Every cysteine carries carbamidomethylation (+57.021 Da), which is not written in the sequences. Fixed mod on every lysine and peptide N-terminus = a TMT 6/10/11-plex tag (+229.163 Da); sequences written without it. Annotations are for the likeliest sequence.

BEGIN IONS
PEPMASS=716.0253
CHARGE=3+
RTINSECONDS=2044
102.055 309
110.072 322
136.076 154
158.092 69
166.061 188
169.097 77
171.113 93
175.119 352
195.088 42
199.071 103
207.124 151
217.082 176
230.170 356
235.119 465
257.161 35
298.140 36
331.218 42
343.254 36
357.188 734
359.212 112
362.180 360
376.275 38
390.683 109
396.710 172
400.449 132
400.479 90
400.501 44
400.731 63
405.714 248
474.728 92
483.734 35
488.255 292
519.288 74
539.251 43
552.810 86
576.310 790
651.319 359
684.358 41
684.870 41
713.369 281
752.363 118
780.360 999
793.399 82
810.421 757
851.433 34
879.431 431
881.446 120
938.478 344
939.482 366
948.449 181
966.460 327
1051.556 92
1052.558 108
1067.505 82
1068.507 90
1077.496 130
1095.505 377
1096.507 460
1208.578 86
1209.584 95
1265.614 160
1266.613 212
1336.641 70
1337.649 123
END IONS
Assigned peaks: 175.119 y1 +R, 519.288 y5, 576.310 y6 +G, 713.369 y7 +H, 357.188 y7²⁺, 810.421 y8 +P, 405.714 y8²⁺, 938.478 y10 +GA, 1051.556 y11 +L, 359.212 b1 +E, 488.255 b2 +E, 651.319 b3 +Y, 780.360 b4 +E, 879.431 b5 +V, 966.460 b6 +S, 1095.505 b7 +E, 1208.578 b8 +L, 1265.614 b9 +G, 1336.641 b10 +A, 158.092 y1-NH3, 257.161 y2-NH3, 793.399 y8-NH3, 396.710 y8-H2O²⁺, 948.449 b6-H2O, 1077.496 b7-H2O, 331.218 a1, 752.363 a4, 851.433 a5, 1067.505 a7, 169.097 internal-AP, 171.113 internal-LG, 195.088 internal-HG, 199.071 internal-SE-H2O, 207.124 internal-PH-CO, 217.082 internal-SE, 235.119 internal-PH, 102.055 Imm-E, 110.072 Imm-H, 136.076 Imm-Y, 230.170 intact tag, 939.482 y10+i, 1052.558 y11+i, 1068.507 a7+i, 1096.507 b7+i, 1209.584 b8+i, 1266.613 b9+i
Best candidate: EEYEVSELGAPHGSASVR
Confidence: 99%
Formula: C89[13C]4H145N24[15N]O33; Calculated mass: 2145.0541 Da; Precursor mass error: -0.0 ppm; Share of listed intensity explained: 87%; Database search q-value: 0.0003; Measured neutral mass: 2145.054 Da; Stretches of unproven order: S14-V17

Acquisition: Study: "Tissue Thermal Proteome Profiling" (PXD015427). Sample from Rattus norvegicus. The protein sample was treated with trypsin for digestion. Instrument: Q Exactive; fragmentation: HCD.